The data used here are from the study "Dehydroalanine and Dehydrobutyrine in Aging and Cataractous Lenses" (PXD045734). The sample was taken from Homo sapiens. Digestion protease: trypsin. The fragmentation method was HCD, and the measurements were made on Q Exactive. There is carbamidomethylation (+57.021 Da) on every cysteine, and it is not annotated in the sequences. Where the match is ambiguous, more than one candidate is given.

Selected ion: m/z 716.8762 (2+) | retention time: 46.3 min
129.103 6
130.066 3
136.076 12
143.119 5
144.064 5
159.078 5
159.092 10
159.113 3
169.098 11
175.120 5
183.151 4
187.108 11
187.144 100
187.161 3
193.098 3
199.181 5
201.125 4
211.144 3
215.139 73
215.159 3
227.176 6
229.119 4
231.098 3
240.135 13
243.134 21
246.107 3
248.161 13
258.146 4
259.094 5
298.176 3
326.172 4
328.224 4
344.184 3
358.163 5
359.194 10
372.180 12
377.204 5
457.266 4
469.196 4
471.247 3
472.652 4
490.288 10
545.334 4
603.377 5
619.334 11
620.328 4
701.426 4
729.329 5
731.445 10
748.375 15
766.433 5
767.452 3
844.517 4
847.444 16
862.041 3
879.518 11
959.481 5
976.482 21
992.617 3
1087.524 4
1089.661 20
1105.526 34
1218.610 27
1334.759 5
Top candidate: TLLEEVQ[+0.9840]ELETK (prob. 0.99)
Modifications: deamidation on Q7 | Chemical formula: C62H105N13O25 | Monoisotopic mass: 1431.7345 Da | Precursor error: +2.4 ppm | Matched intensity: 67% | Cleavages seen: 9 of 11 | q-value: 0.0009 | Protein: Phospholipid-transporting ATPase IB (ATP8A2, Q9NTI2) | Organism: Homo sapiens | Precursor neutral mass: 1431.738 Da | Order not shown by the fragments: T1-L2, T11-K12
Interpreted peaks:
129.103 6 y1-18
130.066 3 none
136.076 12 none
143.119 5 none
144.064 5 none
159.078 5 none
159.092 10 none
159.113 3 none
169.098 11 none
175.120 5 none
183.151 4 none
187.108 11 none
187.144 100 a2
187.161 3 none
193.098 3 none
199.181 5 int LL-28
201.125 4 int EV-28
211.144 3 none
215.139 73 b2
215.159 3 none
227.176 6 int LL
229.119 4 int EV
231.098 3 int ET
240.135 13 none
243.134 21 int LE
246.107 3 none
248.161 13 y2
258.146 4 none
259.094 5 int EE
298.176 3 none
326.172 4 int LET-18
328.224 4 b3
344.184 3 int LET
358.163 5 int EEV
359.194 10 y3-18
372.180 12 int LEE
377.204 5 y3
457.266 4 b4
469.196 4 none
471.247 3 int LEEV
472.652 4 none
490.288 10 y4
545.334 4 none
603.377 5 none
619.334 11 y5
620.328 4 none
701.426 4 none
729.329 5 none
731.445 10 none
748.375 15 y6
766.433 5 none
767.452 3 none
844.517 4 none
847.444 16 y7
862.041 3 none
879.518 11 none
959.481 5 none
976.482 21 y8
992.617 3 none
1087.524 4 y9-18
1089.661 20 none
1105.526 34 y9
1218.610 27 y10
1334.759 5 none